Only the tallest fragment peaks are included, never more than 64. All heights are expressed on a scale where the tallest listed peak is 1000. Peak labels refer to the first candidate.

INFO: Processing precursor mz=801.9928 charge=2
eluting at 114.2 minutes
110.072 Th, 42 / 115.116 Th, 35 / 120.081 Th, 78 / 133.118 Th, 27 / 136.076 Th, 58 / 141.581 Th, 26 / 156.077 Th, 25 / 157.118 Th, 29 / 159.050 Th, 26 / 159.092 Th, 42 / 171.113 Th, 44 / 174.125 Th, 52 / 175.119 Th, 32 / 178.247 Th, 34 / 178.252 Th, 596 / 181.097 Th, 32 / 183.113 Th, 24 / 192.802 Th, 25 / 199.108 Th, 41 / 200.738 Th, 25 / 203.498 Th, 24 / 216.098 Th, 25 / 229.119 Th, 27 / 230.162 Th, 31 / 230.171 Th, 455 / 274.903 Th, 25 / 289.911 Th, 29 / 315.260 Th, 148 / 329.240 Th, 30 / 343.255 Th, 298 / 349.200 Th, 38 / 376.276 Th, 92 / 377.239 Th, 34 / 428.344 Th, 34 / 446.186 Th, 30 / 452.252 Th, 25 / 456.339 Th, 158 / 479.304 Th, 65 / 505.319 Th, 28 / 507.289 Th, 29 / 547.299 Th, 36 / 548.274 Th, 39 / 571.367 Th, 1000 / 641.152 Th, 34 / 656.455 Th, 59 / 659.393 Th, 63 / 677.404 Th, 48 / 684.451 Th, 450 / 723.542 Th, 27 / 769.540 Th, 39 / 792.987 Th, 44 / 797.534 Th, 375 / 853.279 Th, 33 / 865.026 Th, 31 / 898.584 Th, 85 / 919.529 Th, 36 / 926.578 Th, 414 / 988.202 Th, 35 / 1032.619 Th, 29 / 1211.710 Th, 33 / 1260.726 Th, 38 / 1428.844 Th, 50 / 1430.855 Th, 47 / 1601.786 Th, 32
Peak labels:
229.119	int(ID)
230.171	whole tag
315.260	a1
343.255	b1
376.276	y1
428.344	a2
456.339	b2
571.367	b3
656.455	a4
659.393	y4-H2O
677.404	y4
684.451	b4
769.540	a5
792.987	parent-H2O++
797.534	b5
898.584	a6
919.529	y6
926.578	b6
1032.619	y7
1260.726	y9
Potential peptides:
1. (+229.16)-LIDILEP(+15.99)TSK(+229.16): 35%
2. another sequence or form: 65%

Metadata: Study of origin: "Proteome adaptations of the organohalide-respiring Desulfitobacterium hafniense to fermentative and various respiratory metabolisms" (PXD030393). The sample analysed here came from Desulfitobacterium hafniense DCB-2. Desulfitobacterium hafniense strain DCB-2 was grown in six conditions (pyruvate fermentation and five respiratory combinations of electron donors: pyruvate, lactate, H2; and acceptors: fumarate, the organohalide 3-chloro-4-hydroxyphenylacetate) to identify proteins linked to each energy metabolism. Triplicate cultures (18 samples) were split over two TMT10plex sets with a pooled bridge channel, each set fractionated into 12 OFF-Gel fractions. Experimental condition: strain: DCB-2; material: cells; extract: OFF-Gel peptide fraction; fraction: 01. For digestion, trypsin was used. Instrument = Orbitrap Fusion Lumos; fragmentation = HCD.